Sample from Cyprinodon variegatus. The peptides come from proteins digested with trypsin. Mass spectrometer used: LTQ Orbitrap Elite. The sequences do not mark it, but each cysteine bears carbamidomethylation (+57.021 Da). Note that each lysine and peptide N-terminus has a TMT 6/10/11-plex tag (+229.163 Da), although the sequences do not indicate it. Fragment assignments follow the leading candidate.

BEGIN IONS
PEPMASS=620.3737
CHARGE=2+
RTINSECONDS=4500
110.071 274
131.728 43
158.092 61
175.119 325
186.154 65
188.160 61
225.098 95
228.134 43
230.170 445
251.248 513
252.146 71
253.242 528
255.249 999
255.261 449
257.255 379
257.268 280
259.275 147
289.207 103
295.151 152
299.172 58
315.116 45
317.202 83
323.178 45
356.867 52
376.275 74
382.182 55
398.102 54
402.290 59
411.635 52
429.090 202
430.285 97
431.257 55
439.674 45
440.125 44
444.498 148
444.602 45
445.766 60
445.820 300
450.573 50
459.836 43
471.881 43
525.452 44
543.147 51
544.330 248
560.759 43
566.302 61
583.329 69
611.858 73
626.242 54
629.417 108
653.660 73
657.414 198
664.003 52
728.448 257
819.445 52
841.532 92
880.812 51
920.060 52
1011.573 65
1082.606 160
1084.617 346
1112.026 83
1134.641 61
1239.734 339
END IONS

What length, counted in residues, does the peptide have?
Number of residues: 9.

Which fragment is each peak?
y1 175.119
y5 583.329
b1 317.202
b2 430.285
b3 544.330
b4 657.414
b5 728.448
b6 841.532
y1-NH3 158.092
y2-NH3 295.151
y3-NH3 382.182
y5-NH3 566.302
a1 289.207
a2 402.290
a4 629.417
parent-NH3 2+ 611.858
parent 1239.734
internal NLA 299.172
immonium H 110.071
cleaved tag 230.170

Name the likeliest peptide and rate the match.
- SINLALSHR, firm, 99%

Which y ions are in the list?
y1 and y5.